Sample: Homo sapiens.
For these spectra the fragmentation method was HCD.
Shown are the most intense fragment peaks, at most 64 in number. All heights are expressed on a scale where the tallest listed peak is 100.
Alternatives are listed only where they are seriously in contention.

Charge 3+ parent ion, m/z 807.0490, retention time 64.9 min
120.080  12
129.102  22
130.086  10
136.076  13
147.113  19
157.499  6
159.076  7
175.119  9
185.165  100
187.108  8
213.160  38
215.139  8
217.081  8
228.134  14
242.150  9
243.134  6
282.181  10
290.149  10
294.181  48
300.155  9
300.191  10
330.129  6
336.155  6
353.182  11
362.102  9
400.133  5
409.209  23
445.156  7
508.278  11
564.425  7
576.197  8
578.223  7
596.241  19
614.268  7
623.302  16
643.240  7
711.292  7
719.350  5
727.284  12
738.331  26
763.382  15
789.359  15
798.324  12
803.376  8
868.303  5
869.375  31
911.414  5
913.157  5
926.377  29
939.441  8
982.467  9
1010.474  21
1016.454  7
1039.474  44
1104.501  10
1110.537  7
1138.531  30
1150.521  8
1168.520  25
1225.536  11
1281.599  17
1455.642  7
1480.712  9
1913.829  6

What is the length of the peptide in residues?
22 residues in total.

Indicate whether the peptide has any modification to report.
None to report.

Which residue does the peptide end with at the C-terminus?
K = lysine.

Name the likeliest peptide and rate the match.
1. VLSANADHMAQIEGLMDDVDFK	almost certain

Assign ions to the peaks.
147.113	y1 +K
294.181	y2 +F
409.209	y3 +D
508.278	y4 +V
623.302	y5 +D
738.331	y6 +D
869.375	y7 +M
982.467	y8 +L
1039.474	y9 +G
1168.520	y10 +E
1281.599	y11 +I
1480.712	y13 +AQ
213.160	b2 +VL
300.191	b3 +S
939.441	b9
1010.474	b10 +A
1138.531	b11 +Q
719.350	b14++ +IEG
129.102	y1-H2O
130.086	y1-NH3
1150.521	y10-H2O
1016.454	y18-NH3++
282.181	b3-H2O
185.165	a2
1110.537	a11
159.076	int. SA
215.139	int. IE-CO
242.150	int. QI
243.134	int. IE
300.155	int. IEG
330.129	int. DDV
362.102	int. MDD
445.156	int. DDVD
120.080	F immonium